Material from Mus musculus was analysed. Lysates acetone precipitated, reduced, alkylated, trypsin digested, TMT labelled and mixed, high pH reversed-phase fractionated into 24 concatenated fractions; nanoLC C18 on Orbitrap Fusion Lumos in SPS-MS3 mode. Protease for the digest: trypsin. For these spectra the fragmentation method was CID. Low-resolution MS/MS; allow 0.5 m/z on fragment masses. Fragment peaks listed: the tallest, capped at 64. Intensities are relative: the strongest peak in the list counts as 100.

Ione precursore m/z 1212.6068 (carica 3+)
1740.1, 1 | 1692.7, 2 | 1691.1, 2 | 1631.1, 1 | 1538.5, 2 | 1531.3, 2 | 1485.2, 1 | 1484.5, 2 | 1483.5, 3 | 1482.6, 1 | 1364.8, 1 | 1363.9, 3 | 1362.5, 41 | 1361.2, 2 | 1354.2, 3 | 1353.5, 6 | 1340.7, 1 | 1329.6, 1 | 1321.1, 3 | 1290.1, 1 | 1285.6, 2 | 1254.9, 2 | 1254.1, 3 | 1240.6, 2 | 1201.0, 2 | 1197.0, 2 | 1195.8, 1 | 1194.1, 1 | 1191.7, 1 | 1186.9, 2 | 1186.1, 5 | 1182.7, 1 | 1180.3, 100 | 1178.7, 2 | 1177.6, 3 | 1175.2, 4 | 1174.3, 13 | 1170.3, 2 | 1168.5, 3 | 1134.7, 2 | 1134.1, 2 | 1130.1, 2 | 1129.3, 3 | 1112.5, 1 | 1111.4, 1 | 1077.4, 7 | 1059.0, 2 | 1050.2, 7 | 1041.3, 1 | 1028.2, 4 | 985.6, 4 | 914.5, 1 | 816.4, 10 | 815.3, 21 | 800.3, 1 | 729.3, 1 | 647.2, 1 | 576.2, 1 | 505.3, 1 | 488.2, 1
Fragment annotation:
815.3	y6+
1077.4	y17++
1254.1	y21++
1129.3	b9+
1483.5	b13+
985.6	b15++
1177.6	b19++
1321.1	b23++
1028.2	y17-H3PO4++
1168.5	b19-H2O++
1362.5	b24-H3PO4++
1180.3	parent-H3PO4+++
816.4	y6+ 13C
1484.5	b13+ 13C
Call: (tmt)-EELQANGSAPAADK(tmt)EEPASGSAAT(ph)PAAAEK(tmt)
Posterior probability: 0.65
Alternatives: (tmt)-EELQANGSAPAADK(tmt)EEPAS(ph)GSAATPAAAEK(tmt) (prob. 0.20); (tmt)-EELQANGSAPAADK(tmt)EEPASGS(ph)AATPAAAEK(tmt) (prob. 0.15)
The site of the modification is ambiguous.
From protein: Myristoylated alanine-rich C-kinase substrate (Marcks, P26645); Location: 56-85; Species: Mus musculus